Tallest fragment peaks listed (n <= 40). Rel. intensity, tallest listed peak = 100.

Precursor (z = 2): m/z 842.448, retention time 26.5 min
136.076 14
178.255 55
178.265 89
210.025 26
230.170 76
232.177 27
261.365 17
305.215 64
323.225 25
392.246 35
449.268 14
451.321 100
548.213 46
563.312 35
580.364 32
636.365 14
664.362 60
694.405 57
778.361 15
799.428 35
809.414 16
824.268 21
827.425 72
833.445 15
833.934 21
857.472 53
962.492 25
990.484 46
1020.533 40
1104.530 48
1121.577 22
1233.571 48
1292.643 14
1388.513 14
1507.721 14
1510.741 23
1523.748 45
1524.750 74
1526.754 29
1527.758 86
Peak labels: y1 = 451.321 | y2 = 580.364 | y3 = 694.405 | y4 = 857.472 | y5 = 1020.533 | y6 = 1121.577 | y8 = 1292.643 | b1 = 392.246 | b2 = 449.268 | b3 = 563.312 | b4 = 664.362 | b5 = 827.425 | b6 = 990.484 | b7 = 1104.530 | b8 = 1233.571 | b5-H2O = 809.414 | a4 = 636.365 | a5 = 799.428 | a6 = 962.492 | p-H2O²⁺ = 833.445 | p-NH3²⁺ = 833.934 | Imm-Y = 136.076 | cleaved tag = 305.215
Candidates, best first:
1. (+304.21)-SGNTYYNEK(+304.21) (prob. 99%)
Chemical formula: C62[13C]14H116N14[15N]4O24; Explained intensity: 56%; Backbone bonds with an ion: 8 of 8; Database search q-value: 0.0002; Observed mass: 1682.881 Da; Order not fixed by the main ion series: none

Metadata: Derived from Mus musculus. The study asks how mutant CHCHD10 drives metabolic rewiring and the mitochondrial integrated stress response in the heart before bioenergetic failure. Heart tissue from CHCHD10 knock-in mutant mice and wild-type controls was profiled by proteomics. The sample: material: heart. The protein sample was treated with trypsin for digestion. Instrument: Orbitrap Fusion Lumos (fragmentation by HCD).